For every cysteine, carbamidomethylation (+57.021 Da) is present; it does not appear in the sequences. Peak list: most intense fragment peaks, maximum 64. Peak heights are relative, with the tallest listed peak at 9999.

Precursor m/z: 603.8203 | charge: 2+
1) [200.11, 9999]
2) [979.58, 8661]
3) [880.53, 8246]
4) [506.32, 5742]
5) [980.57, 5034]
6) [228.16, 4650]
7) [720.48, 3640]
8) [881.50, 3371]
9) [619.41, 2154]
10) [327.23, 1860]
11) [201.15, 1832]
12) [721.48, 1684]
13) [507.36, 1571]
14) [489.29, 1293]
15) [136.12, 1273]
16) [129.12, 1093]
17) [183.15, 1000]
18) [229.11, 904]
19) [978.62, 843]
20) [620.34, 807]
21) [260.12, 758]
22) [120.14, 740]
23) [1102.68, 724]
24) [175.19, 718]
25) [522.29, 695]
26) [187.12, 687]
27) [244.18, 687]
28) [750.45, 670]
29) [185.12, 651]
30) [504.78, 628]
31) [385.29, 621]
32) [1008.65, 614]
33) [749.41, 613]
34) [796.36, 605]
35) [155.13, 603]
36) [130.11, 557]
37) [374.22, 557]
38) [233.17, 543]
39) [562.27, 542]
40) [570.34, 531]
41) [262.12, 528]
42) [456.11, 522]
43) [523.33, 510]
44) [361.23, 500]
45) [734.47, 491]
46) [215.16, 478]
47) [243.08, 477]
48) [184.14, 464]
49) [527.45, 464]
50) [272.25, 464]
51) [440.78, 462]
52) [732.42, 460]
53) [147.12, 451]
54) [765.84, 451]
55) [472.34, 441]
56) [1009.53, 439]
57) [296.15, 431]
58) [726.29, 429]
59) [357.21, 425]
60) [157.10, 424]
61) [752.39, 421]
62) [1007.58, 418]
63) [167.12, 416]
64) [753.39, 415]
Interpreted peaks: 175.19 y1 +R | 506.32 y4 +PAY | 619.41 y5 +I | 720.48 y6 +T | 880.53 y7 +C | 440.78 y7++ | 979.58 y8 +V | 228.16 b2 +NI | 327.23 b3 +V | 157.10 y1-H2O | 489.29 y4-NH3 | 570.34 b5-H2O | 200.11 a2 | 136.12 immonium Y | 507.36 y4 M+1 | 620.34 y5 M+1 | 721.48 y6 M+1 | 881.50 y7 M+1 | 980.57 y8 M+1
Candidate: NIVCTIPAYR, almost certain, 99%
Chemical formula: C53H87N15O15S | Theoretical neutral mass: 1205.6227 Da | Mass error: +2.8 ppm | Share of listed intensity explained: 69% | From protein: phenylalanine--tRNA ligase (Nmar_1488, A9A4T0) | Location: 312-321 | Taxon: Nitrosopumilus maritimus | Measured neutral mass: 1205.626 Da | Stretches of unproven order: N1-I2, P7-Y9

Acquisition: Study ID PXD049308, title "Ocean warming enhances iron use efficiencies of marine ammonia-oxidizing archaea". organism=Nitrosopumilus maritimus SCM1. Conditions of this sample: strain: SCM1; material: whole cells; medium: trace metal clean medium with 1 mM ammonia. Proteolysis: trypsin. Instrument: Orbitrap Fusion. MS2 resolution: low (0.5 m/z tolerance).